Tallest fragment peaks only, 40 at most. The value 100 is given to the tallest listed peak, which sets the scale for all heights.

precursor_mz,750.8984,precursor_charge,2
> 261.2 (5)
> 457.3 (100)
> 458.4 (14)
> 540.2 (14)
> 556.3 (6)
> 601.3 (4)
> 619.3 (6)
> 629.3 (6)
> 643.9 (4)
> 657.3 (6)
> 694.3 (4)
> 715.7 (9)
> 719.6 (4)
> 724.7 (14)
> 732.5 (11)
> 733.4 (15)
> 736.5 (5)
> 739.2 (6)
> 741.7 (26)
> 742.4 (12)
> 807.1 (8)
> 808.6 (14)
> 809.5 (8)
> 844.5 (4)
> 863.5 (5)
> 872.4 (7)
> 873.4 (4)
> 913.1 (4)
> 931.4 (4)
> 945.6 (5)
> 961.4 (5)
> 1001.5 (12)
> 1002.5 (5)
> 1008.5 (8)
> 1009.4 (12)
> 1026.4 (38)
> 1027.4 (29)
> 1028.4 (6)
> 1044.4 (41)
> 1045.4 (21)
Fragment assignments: 261.2 = y2 +NK; 457.3 = y4 +PV; 556.3 = y5 +V; 657.3 = y6 +T; 872.4 = y8 +NT; 1001.5 = y9 +E; 643.9 = y12(2+) +DGL; 694.3 = y13(2+) +T; 629.3 = b6; 844.5 = b8 +NT; 1044.4 = b10 +TV; 1026.4 = b10-18; 601.3 = a6; 741.7 = prec-18(2+); 458.4 = y4 isotope; 873.4 = y8 isotope; 1002.5 = y9 isotope; 1045.4 = b10 isotope
Proposed peptide: ITDGLENTTVPVNK [99%]
Mods: none
Chemical formula: C64H109N17O24
Precursor error: -0.6 ppm
Measured neutral mass: 1499.782 Da
Order taken from the database: D3-L5, N7-T8, P11-V12, N13-K14

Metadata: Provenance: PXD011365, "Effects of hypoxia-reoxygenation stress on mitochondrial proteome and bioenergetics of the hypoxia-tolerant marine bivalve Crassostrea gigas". Taxonomy: Magallana gigas. Conditions of this sample: material: gill mitochondria; extract: phosphoprotein-enriched mitochondrial proteins. For digestion, trypsin was used. MS2 resolution: low (0.5 m/z tolerance).